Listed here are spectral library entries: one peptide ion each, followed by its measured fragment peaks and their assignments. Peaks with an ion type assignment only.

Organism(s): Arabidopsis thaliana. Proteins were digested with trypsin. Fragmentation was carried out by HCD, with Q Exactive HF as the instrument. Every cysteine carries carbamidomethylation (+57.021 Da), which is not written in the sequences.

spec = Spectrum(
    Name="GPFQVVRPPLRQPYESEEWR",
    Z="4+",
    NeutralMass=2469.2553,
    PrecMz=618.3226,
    Mz=np.array([175.116, 217.133, 245.128, 274.155, 276.134, 284.136, 302.151, 344.169, 361.198, 373.184, 430.206, 490.240, 562.946, 563.280, 604.066, 604.317, 614.982, 648.003, 681.026, 706.315, 723.712, 772.735, 795.385, 795.890, 805.094, 835.365, 843.915, 913.457, 962.983, 1012.517, 1095.476, 1223.537]),
    relInt=np.array([0.066, 0.079, 0.029, 0.030, 0.036, 0.018, 0.054, 0.019, 0.237, 0.017, 0.021, 0.045, 0.015, 0.019, 0.067, 0.099, 0.044, 0.129, 0.315, 0.064, 0.634, 1.000, 0.026, 0.038, 0.026, 0.049, 0.256, 0.021, 0.052, 0.043, 0.050, 0.023]),
    label=["y1+", "internal PF-CO", "internal PF", "a3+", "internal FQ", "b3-H2O+", "b3+", "y2-NH3+", "y2+", "internal PFQ", "b4+", "y3+", "y13+++", "y13+++ isotope", "y19++++", "y19++++ isotope", "y14+++", "y15+++", "y16+++", "y5+", "y17+++", "y18+++", "y12++", "y12++ isotope", "y19+++", "y6+", "y13++", "y14-NH3++", "y15-NH3++", "y16-NH3++", "y8+", "y9+"]
)
Chance of being right: 99%

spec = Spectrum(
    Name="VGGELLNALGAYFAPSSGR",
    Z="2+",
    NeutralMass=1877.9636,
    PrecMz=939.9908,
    Mz=np.array([157.096, 158.092, 175.119, 186.087, 187.072, 199.181, 214.118, 227.176, 228.134, 232.141, 243.134, 244.093, 299.172, 300.154, 315.166, 319.173, 325.152, 341.218, 343.162, 357.177, 406.205, 412.254, 428.252, 438.235, 456.246, 470.261, 485.246, 486.230, 503.257, 551.321, 557.269, 569.331, 574.295, 666.347, 683.378, 721.363, 736.403, 737.384, 754.410, 850.469, 884.426, 955.463, 1012.485, 1125.569, 1196.607, 1293.626, 1310.649, 1406.703, 1423.733, 1536.816]),
    relInt=np.array([0.020, 0.016, 0.043, 0.030, 0.039, 0.016, 0.051, 0.024, 0.023, 0.019, 0.042, 0.125, 0.040, 0.050, 0.045, 0.019, 0.025, 0.023, 0.129, 0.191, 0.021, 0.021, 0.077, 0.040, 0.108, 0.092, 0.016, 0.067, 0.425, 0.017, 0.024, 0.056, 0.211, 0.080, 0.023, 0.201, 0.026, 0.083, 0.085, 0.028, 0.272, 0.173, 1.000, 0.572, 0.372, 0.049, 0.605, 0.027, 0.280, 0.064]),
    label=["b2+", "y1-NH3+", "y1+", "internal NA", "internal GE", "internal LL-CO", "b3+", "internal LL", "internal LN", "y2+", "internal EL", "internal GGE", "internal LNA", "internal GEL", "a4+", "y3+", "b4-H2O+", "internal LLN", "b4+", "internal GGEL", "y4+", "internal LLNA", "a5+", "b5-H2O+", "b5+", "internal ELLN", "y5-H2O+", "y5-NH3+", "y5+", "b6-H2O+", "y6-NH3+", "b6+", "y6+", "b7-NH3+", "b7+", "y7+", "b8-H2O+", "b8-NH3+", "b8+", "b9-NH3+", "y8+", "y9+", "y10+", "y11+", "y12+", "y13-NH3+", "y13+", "y14-NH3+", "y14+", "y15+"]
)
Chance of being right: 99%

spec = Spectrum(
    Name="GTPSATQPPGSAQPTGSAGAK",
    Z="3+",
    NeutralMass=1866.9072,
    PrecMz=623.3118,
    Mz=np.array([147.113, 155.082, 157.097, 159.077, 167.082, 185.092, 200.103, 212.103, 218.150, 224.103, 226.119, 230.113, 238.118, 242.114, 252.134, 256.128, 275.173, 339.167, 344.685, 346.209, 357.178, 396.188, 399.711, 410.204, 414.197, 441.209, 479.232, 485.236, 490.263, 497.234, 538.263, 564.787, 582.292, 591.311, 604.308, 604.801, 613.313, 625.295, 643.305, 670.354, 688.363, 798.412, 799.398, 816.421, 876.430, 894.429, 1031.508, 1128.565, 1225.618]),
    relInt=np.array([0.108, 0.052, 0.035, 0.078, 0.050, 0.091, 0.049, 0.035, 0.031, 0.030, 0.030, 0.043, 0.106, 0.042, 0.040, 0.072, 0.068, 0.148, 0.214, 0.045, 0.063, 0.074, 0.043, 0.079, 0.048, 0.073, 0.031, 0.234, 0.130, 0.065, 0.307, 0.117, 0.052, 0.149, 0.059, 0.085, 0.560, 0.147, 0.053, 0.095, 1.000, 0.032, 0.112, 0.052, 0.033, 0.050, 0.056, 0.096, 0.080]),
    label=["y1+", "internal PG", "internal PS-CO", "b2+", "internal PS-H2O", "internal PS", "internal AQ", "internal TQ-H2O", "y2+", "internal PGS-H2O", "internal QP", "internal TQ", "b3-H2O+", "internal PGS", "internal PPG", "b3+", "y3+", "internal PPGS", "y8++", "y4+", "internal TPSA", "b5-H2O+", "y9-H2O++", "internal PPGSA", "b5+", "internal PGSAQ", "y11-NH3++", "internal PSATQ", "y6+", "b6-H2O+", "internal PPGSAQ", "y13++", "internal PSATQP", "y7+", "y14-H2O++", "y14-NH3++", "y14++", "b7-H2O+", "b7+", "y8-H2O+", "y8+", "y9-H2O+", "y9-NH3+", "y9+", "b10-H2O+", "b10+", "y12+", "y13+", "y14+"]
)
Chance of being right: 99%